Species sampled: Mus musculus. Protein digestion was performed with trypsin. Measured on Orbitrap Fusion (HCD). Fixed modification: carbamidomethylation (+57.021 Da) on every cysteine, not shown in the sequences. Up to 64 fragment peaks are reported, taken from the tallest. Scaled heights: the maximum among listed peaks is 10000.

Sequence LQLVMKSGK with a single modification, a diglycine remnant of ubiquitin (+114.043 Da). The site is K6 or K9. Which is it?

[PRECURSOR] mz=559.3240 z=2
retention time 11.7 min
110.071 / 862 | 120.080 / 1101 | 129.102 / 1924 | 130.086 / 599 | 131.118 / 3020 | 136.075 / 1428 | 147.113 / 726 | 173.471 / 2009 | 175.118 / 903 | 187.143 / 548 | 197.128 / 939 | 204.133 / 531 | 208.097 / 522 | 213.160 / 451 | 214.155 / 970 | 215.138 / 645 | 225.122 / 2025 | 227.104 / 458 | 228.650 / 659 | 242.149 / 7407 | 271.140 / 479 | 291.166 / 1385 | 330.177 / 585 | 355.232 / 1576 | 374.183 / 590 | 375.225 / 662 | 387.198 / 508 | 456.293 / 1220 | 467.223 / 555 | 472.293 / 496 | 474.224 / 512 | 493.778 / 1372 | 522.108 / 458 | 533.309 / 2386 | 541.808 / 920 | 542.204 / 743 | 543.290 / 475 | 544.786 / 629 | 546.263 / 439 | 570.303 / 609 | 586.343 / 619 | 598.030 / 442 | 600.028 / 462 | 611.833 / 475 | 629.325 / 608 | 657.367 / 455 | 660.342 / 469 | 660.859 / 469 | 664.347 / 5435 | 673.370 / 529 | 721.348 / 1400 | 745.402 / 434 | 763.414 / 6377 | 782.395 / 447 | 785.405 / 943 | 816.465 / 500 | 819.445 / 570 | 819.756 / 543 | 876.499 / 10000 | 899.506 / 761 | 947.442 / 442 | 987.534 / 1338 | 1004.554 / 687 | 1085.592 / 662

Localization to K6 is in line with y1+ at 147.113, y2+ at 204.133 and y3+ at 291.166; localization to K9 is not. The site of modification is K6; the peptide is LQLVMK[GG]SGK.

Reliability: 99%
Matched peaks: y1-H2O+ 129.102, y1-NH3+ 130.086, y1+ 147.113, y2+ 204.133, internal LV 213.160, a2+ 214.155, b2-NH3+ 225.122, b2+ 242.149, y3+ 291.166, internal K[GG]S 330.177, b3+ 355.232, internal MK[GG] 374.183, internal K[GG]SG 387.198, y8-H2O++ 493.778, y4+ 533.309, internal LVMK[GG] 586.343, y5+ 664.347, y6-H2O+ 745.402, y6+ 763.414, y7+ 876.499, y8-NH3+ 987.534, y8+ 1004.554